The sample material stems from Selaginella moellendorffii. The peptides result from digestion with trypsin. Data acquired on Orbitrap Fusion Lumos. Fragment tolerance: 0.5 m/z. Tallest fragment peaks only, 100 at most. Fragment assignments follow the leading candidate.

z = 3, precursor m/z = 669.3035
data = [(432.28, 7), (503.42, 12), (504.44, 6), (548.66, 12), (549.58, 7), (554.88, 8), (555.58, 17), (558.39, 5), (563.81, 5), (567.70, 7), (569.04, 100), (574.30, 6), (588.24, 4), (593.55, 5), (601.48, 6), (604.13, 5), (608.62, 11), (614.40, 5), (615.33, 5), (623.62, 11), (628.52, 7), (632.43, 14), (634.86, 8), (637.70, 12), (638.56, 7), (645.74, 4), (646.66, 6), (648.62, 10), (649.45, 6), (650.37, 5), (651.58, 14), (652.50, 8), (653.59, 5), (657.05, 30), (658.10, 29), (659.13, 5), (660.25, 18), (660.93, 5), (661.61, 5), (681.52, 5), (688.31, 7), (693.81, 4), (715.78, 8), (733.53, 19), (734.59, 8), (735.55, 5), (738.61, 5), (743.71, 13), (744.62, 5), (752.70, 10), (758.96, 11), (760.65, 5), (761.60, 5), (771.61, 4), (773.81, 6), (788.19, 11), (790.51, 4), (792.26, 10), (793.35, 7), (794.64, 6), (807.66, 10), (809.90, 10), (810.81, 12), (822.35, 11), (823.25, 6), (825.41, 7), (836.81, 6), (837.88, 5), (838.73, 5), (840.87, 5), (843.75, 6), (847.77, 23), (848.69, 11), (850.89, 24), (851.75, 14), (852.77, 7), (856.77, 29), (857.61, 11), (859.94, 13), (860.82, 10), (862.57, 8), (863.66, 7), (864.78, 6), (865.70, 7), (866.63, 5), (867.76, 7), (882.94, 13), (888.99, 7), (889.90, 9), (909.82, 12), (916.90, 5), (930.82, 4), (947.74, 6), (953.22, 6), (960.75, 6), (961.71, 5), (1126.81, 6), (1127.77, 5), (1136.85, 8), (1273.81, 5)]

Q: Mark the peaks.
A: {"432.28": "y3", "503.42": "y4", "632.43": "y5", "733.53": "y6", "792.26": "y13++", "856.77": "y14++", "1273.81": "b10", "637.70": "b10++", "752.70": "b12++", "788.19": "b13++", "569.04": "b14+++", "862.57": "y7-H2O", "743.71": "b12-H2O++", "734.59": "y6 13C"}

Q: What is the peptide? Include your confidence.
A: FFESSHLDYFTEAEQR, probability 0.99

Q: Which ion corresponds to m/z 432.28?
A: Ion: y3. m/z: 432.28. Corresponds to the last 3 residues (EQR), charge 1+.

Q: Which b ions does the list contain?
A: b10, b12, b13 and b14.

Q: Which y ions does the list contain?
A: y3, y4, y5, y6, y13 and y14.